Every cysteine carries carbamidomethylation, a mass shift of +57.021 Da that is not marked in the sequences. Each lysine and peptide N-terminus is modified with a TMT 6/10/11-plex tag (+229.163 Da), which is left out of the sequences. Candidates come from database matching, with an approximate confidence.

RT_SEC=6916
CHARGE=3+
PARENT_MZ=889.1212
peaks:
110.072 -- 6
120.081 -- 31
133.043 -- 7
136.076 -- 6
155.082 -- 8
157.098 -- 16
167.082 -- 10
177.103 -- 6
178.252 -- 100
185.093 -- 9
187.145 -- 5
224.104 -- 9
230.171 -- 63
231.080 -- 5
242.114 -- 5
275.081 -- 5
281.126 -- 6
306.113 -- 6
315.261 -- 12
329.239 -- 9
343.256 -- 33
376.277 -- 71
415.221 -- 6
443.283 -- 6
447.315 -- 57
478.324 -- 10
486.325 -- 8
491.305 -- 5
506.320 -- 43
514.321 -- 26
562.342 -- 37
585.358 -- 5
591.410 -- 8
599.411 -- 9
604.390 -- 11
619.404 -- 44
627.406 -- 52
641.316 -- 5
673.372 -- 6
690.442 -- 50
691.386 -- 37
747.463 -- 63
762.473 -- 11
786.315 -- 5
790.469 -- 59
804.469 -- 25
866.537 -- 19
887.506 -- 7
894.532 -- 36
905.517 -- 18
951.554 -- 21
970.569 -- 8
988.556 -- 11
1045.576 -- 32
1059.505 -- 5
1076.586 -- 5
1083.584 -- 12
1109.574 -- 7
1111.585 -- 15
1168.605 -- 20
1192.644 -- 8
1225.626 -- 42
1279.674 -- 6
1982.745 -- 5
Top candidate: LYLAGFGCGGPSFGM(ox)TLEDAK
ID confidence: very strong, 99%
Modifications: oxidation on M15
Matched intensity: 72%
Cleavages seen: 17 of 20
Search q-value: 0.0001
Taxon: Desulfitobacterium hafniense
Measured neutral mass: 2664.342 Da
Order taken from the database: P11-F13, G14-M15
Matched peaks: 376.28 y1, 747.46 b5, 230.17 intact tag, 447.32 y2, 690.44 b4, 619.40 b3, 506.32 b2, 1225.63 b10, 562.34 y3, 691.39 y4, 894.53 b6, 343.26 b1, 1045.58 y8-CH4SO, 120.08 Imm-F, 804.47 y5, 951.55 b7, 1168.61 b9, 866.54 a6, 905.52 y6, 157.10 PS-CO internal, 1111.59 b8, 315.26 a1, 1083.58 a8, 988.56 y7-CH4SO, 167.08 PS-H2O internal, 478.32 a2, 185.09 PS internal, 224.10 GPS-H2O internal, 155.08 GP internal, 591.41 a3, 1192.64 y9-CH4SO, 887.51 y6-H2O, 133.04 Imm-C(cam), 1109.57 y8, 1279.67 y10-CH4SO, 136.08 Imm-Y, 673.37 y4-H2O, 306.11 GM(ox)T internal, 242.11 GPS internal, 275.08 GCG internal

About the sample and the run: The sample is from Desulfitobacterium hafniense DCB-2. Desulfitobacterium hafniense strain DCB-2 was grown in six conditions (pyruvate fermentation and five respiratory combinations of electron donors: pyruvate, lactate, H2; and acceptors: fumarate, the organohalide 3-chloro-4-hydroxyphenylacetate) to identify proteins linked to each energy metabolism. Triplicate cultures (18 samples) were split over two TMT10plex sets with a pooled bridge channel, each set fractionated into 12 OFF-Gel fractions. Recorded for this sample: strain: DCB-2; material: cells; extract: OFF-Gel peptide fraction; fraction: 01. Enzyme used for proteolysis: trypsin. Instrument: Orbitrap Fusion Lumos (fragmentation by HCD).